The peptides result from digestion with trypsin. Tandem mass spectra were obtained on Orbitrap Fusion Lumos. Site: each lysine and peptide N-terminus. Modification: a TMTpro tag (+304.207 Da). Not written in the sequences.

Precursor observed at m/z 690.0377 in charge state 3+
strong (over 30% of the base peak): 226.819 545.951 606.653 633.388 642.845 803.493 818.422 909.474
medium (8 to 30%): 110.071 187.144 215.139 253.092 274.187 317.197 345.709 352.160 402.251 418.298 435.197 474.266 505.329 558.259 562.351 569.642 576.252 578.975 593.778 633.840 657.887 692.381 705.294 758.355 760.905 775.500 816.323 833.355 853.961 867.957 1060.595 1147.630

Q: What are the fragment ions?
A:
110.071	immonium H
215.139	y2-H2O
253.092	int(HD)
352.160	int(VHD)
418.298	b1
505.329	b2
562.351	b3
633.388	b4
633.840	b10-H2O²⁺
642.845	b10²⁺
692.381	b11²⁺
760.905	b12²⁺
775.500	a6
803.493	b6
818.422	b13²⁺
867.957	b14²⁺
909.474	b15-H2O²⁺
1060.595	b8
1147.630	b9

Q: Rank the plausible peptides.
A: ISGAGIQESHVHDVTIT [almost certain]

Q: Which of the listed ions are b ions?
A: b1, b2, b3, b4, b6, b8, b9, b10, b11, b12, b13 and b14.

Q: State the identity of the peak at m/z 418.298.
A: The peak at m/z 418.298 is assigned to b1, which represents the first residue (I), charge 1+.

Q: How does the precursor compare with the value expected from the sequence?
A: Referenced to the computed m/z of 690.0380, the error is -0.4 ppm.